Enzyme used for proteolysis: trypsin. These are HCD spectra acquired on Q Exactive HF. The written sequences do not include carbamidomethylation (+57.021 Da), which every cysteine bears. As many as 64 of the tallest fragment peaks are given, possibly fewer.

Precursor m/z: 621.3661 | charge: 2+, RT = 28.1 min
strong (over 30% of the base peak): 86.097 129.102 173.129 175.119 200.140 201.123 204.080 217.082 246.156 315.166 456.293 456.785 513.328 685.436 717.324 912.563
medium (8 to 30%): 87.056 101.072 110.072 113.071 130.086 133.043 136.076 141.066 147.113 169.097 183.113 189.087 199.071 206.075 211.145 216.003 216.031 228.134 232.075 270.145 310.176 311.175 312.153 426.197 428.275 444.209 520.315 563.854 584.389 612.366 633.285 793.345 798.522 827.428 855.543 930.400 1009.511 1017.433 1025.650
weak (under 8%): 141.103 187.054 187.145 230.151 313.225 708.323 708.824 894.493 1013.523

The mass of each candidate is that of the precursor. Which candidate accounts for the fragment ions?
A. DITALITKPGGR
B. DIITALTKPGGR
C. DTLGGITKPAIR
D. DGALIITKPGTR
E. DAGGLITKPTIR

Choice C (DTLGGITKPAIR). Matched b and y ions: 4 for A, 2 for B, 14 for C, 2 for D and 2 for E.

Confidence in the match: 99%
Marked peaks: 175.119 is y1, 456.293 is y4, 584.389 is y5, 685.436 is y6, 798.522 is y7, 855.543 is y8, 428.275 is y8(2+), 912.563 is y9, 456.785 is y9(2+), 1025.650 is y10, 513.328 is y10(2+), 563.854 is y11(2+), 217.082 is b2, 444.209 is b5, 199.071 is b2-H2O, 312.153 is b3-H2O, 426.197 is b5-H2O, 189.087 is a2, 141.103 is int PA-CO, 169.097 is int PA, 228.134 is int LGG, 230.151 is int TK, 86.097 is Imm-L/I